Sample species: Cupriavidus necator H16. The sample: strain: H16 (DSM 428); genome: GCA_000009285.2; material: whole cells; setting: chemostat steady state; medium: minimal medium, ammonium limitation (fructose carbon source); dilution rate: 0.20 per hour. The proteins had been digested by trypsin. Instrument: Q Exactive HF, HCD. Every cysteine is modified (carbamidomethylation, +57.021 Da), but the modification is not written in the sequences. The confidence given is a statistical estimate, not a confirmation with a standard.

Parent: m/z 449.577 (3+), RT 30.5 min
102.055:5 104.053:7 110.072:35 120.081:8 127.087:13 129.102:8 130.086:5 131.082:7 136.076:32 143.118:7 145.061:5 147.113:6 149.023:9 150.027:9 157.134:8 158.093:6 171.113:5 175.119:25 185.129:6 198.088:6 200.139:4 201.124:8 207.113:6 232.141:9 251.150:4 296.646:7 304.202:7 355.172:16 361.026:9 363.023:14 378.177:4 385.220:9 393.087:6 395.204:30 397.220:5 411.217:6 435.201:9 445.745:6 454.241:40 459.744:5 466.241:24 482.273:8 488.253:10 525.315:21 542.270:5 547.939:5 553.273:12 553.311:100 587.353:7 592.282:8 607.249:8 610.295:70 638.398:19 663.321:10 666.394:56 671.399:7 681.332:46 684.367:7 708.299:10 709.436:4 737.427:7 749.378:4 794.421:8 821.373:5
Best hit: [Delta:H(2)C(2)]-RGDVVLAGSAYGR (prob. 0.80)
Neutral mass: 1345.709 Da
Fragment ions: 175.12 [y1]; 232.14 [y2]; 395.20 [y3]; 466.24 [y4]; 553.27 [y5]; 610.30 [y6]; 681.33 [y7]; 794.42 [y8]; 355.17 [b3]; 454.24 [b4]; 553.31 [b5]; 666.39 [b6]; 737.43 [b7]; 158.09 [y1-NH3]; 378.18 [y3-NH3]; 592.28 [y6-H2O]; 296.65 [y6-H2O^2]; 663.32 [y7-H2O]; 525.32 [a5]; 638.40 [a6]; 709.44 [a7]; 145.06 [int GS]; 157.13 [int LA-CO]; 185.13 [int LA]; 136.08 [Y immonium]